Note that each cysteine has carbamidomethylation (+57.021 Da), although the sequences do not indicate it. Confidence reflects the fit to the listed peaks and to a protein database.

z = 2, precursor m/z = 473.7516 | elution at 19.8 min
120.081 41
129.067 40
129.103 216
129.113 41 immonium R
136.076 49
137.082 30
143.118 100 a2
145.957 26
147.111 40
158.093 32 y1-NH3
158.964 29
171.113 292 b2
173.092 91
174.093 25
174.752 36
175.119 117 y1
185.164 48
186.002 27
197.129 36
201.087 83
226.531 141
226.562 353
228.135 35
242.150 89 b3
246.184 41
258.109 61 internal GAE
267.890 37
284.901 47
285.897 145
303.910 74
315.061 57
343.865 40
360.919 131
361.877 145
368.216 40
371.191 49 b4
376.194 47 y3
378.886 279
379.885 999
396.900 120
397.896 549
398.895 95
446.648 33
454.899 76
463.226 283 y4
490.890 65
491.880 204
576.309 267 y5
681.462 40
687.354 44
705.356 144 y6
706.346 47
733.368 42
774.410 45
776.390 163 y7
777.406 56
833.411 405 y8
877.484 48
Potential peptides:
1. LGAELSSNR	0.99
Modified residues: none | Formula: C38H67N13O15 | Explained intensity: 30% | Backbone bonds with an ion: 7 of 8 | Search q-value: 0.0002 | Residues whose order the peaks leave open: S7-N8

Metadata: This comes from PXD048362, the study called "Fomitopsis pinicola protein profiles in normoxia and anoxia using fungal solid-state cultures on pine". Species of origin: Fomitopsis pinicola. The digest was prepared with trypsin. Measured on Orbitrap Exploris 480.